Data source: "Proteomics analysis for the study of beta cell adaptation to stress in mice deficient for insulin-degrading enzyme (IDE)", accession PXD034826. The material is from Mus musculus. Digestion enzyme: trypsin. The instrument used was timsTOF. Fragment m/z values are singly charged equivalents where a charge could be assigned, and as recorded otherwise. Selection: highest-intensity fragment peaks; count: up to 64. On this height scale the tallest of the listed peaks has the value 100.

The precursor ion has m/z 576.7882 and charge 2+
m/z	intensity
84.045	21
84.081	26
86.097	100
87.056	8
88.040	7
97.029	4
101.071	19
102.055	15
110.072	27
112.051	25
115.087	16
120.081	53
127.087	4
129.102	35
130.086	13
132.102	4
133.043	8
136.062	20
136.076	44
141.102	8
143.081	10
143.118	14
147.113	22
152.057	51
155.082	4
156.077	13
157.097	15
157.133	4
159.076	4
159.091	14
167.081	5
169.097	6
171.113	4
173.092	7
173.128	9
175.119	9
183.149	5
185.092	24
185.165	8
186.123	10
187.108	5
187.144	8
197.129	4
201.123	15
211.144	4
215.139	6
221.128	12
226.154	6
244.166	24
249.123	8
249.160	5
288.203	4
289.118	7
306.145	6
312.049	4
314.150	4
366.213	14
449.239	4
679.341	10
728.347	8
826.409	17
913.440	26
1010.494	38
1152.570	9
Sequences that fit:
#1 AAPSFSNSFPK (prob. 0.99)
PTMs: none
Chemical formula: C53H77N13O16
Calculated mass: 1151.5611 Da
Error: +0.6 ppm
Explained intensity: 33%
Bond coverage: 6 of 10
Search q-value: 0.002
From protein: Tryptophan--tRNA ligase, cytoplasmic (Wars1, P32921)
Observed mass: 1151.562 Da
Residues whose order the peaks leave open: S6-F9
Identified fragments: 120.081 -> imm(F), 1010.494 -> y9, 129.102 -> y1-H2O, 913.440 -> y8, 84.081 -> imm(K-NH3), 244.166 -> y2, 147.113 -> y1, 826.409 -> y7, 115.087 -> a2, 130.086 -> y1-NH3, 143.081 -> b2, 679.341 -> y6, 1152.570 -> parent, 87.056 -> imm(N), 226.154 -> y2-H2O